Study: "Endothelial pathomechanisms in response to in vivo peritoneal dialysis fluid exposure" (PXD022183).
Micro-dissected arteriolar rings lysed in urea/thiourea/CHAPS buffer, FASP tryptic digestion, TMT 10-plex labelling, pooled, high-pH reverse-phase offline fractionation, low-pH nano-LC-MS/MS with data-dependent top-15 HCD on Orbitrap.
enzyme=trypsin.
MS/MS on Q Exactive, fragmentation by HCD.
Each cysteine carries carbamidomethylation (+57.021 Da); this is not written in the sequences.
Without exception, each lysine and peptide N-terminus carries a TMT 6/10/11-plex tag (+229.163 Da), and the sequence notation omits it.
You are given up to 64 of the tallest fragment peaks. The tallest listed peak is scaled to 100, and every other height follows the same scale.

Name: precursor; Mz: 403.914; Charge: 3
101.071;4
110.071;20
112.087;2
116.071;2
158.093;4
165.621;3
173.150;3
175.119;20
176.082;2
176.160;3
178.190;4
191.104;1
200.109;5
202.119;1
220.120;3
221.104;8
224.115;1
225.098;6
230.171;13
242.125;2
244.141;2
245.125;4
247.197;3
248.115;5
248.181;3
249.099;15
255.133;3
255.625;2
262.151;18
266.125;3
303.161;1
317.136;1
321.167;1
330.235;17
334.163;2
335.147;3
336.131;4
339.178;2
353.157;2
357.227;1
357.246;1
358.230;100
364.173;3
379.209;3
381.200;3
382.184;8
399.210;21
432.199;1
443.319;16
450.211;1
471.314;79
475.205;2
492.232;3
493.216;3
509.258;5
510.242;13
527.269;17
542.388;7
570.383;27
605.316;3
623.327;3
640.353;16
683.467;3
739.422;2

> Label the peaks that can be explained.
101.071 = imm. Q, 110.071 = imm. H, 112.087 = imm. R-NH3, 158.093 = y1-NH3, 175.119 = y1, 191.104 = y3-H2O^2, 200.109 = y3^2, 225.098 = internal-HS, 230.171 = tag ion, 244.141 = y2-H2O, 245.125 = y2-NH3, 255.133 = y4-H2O^2, 255.625 = y4-NH3^2, 262.151 = y2, 266.125 = internal-QH, 330.235 = a1, 335.147 = internal-QHS-H2O, 353.157 = internal-QHS, 358.230 = b1, 379.209 = internal-LQH, 381.200 = y3-H2O, 382.184 = y3-NH3, 399.210 = y3, 443.319 = a2, 471.314 = b2, 509.258 = y4-H2O, 510.242 = y4-NH3, 527.269 = y4, 542.388 = a3, 570.383 = b3, 623.327 = y5-NH3, 640.353 = y5, 683.467 = b4, 739.422 = y6

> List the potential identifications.
- QLVLQHSR | 0.99

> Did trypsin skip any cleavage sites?
No missed cleavages.